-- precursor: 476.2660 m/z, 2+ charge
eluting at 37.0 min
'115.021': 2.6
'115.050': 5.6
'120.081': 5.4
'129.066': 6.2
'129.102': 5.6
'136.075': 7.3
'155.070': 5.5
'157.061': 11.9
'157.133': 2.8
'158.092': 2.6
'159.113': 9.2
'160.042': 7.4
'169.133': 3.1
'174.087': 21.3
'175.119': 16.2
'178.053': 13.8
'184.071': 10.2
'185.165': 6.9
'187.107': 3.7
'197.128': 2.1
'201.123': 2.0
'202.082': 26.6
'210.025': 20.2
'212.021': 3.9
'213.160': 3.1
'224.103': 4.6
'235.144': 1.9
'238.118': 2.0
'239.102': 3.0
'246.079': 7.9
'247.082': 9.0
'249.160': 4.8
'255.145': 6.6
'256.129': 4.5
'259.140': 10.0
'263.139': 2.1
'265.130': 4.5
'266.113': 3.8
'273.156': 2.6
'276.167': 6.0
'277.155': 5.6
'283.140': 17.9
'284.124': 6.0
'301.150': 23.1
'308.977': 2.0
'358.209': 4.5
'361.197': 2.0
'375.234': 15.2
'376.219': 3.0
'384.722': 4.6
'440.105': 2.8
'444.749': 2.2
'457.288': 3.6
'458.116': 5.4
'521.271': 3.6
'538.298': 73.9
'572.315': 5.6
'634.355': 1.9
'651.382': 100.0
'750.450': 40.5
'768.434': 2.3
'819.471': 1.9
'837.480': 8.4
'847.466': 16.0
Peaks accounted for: 175.119: y1 | 276.167: y2 | 375.234: y3 | 538.298: y4 | 651.382: y5 | 750.450: y6 | 837.480: y7 | 202.082: b2 | 301.150: b3 | 158.092: y1-NH3 | 259.140: y2-NH3 | 358.209: y3-NH3 | 521.271: y4-NH3 | 634.355: y5-NH3 | 819.471: y7-H2O | 184.071: b2-H2O | 283.140: b3-H2O | 284.124: b3-NH3 | 174.087: a2 | 273.156: a3 | 159.113: int. SV-CO | 185.165: int. VI-CO | 187.107: int. SV | 201.123: int. VT | 213.160: int. VI | 235.144: int. YV-CO | 249.160: int. IY-CO | 263.139: int. YV | 277.155: int. IY | 136.075: Imm-Y
Best match: NSVIYVTR (high, 99%)
Precursor mass error: -1.1 ppm | Explained intensity: 70% | Backbone bonds with an ion: 7 of 7 | Precursor neutral mass: 950.517 Da | Termini: one end was not made by the enzyme | Order taken from the database: none

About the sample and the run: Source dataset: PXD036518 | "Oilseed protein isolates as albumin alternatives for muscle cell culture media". Sample details: organism: Glycine max; material: soybean protein isolate; extract: alkaline extraction, acid precipitation, soluble at pH 7.2, ultrafiltration 3 kDa. Proteins were digested with trypsin. Fragmentation was carried out by HCD, with Orbitrap Exploris 480 as the instrument.